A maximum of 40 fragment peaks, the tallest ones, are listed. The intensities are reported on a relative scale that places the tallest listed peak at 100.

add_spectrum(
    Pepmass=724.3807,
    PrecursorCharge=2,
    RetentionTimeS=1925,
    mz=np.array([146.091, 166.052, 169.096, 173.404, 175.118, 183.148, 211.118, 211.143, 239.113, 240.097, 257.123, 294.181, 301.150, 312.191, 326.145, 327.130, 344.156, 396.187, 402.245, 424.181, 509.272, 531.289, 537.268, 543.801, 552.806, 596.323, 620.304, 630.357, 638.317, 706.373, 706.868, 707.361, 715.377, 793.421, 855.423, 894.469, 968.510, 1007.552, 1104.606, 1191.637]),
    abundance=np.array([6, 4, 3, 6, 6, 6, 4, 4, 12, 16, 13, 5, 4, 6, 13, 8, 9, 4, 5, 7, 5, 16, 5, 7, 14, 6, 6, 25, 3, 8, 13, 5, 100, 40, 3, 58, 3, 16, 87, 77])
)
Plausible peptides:
1. QQSPLTYVEQVR, 99%
PTMs: none | Elemental formula: C63H102N18O21 | Calculated monoisotopic mass: 1446.7467 Da | Precursor mass error: +0.1 ppm | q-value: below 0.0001 | Protein: Prolyl tripeptidyl peptidase (ptpA3, A0A0D8FQ80) | Residues: 574-585 | Species: Ferrimicrobium acidiphilum | Precursor neutral mass: 1446.747 Da
Assignments:
mz,ion
175.118,y1
183.148,internal PL-CO
211.143,internal PL
239.113,b2-H2O
240.097,b2-NH3
257.123,b2
294.181,internal PLT-H2O
312.191,internal PLT
326.145,b3-H2O
327.130,b3-NH3
344.156,b3
402.245,y3
424.181,b4-NH3
531.289,y4
537.268,b5-NH3
543.801,y9-H2O++
552.806,y9++
596.323,y10++
630.357,y5
638.317,b6-NH3
715.377,precursor-H2O++
793.421,y6
894.469,y7
1007.552,y8
1104.606,y9
1191.637,y10

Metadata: Sample organism: Ferrimicrobium acidiphilum DSM 19497. Sample conditions: strain: DSM 19497; material: cells. Peptides were produced with trypsin as the protease. Instrument = Orbitrap Fusion; fragmentation = HCD.